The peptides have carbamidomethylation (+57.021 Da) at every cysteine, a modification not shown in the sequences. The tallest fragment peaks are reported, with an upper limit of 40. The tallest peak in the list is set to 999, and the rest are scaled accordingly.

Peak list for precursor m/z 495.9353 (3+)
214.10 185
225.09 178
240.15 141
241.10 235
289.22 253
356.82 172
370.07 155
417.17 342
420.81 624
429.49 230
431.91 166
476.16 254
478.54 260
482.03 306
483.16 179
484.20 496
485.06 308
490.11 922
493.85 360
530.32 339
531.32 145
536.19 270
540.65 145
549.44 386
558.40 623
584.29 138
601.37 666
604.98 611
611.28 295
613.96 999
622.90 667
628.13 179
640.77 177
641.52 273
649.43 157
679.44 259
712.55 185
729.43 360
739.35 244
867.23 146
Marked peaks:
* 289.22 = y2 +K[+14.0157]K
* 417.17 = y3 +Q
* 530.32 = y4 +L
* 601.37 = y5 +A
* 729.43 = y6 +Q
* 429.49 = y7++ +Q
* 493.85 = y8++ +E
* 558.40 = y9++ +E
* 622.90 = y10++ +E
* 679.44 = y11++ +L
* 225.09 = b2-NH3
* 611.28 = b5-H2O
* 214.10 = a2
* 490.11 = parent-H2O+++
* 531.32 = y4 13C
Interpretation: QLEEEQQALQK[+14.0157]K (80%); QLEEEQQALQKK[+14.0157] (10%)
Too few site-determining ions to place the modification firmly.
Source protein: Tropomyosin beta chain (TPM2, P07951)
Protein positions: 38-49
Organism: Homo sapiens
Measured neutral mass: 1484.784 Da

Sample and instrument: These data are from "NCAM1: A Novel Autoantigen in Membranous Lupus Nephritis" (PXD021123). Sample: Homo sapiens. Digest: trypsin. The instrument in this experiment was Orbitrap Fusion Lumos; ions were fragmented by HCD. The fragment scans are low resolution (about ±0.5 m/z).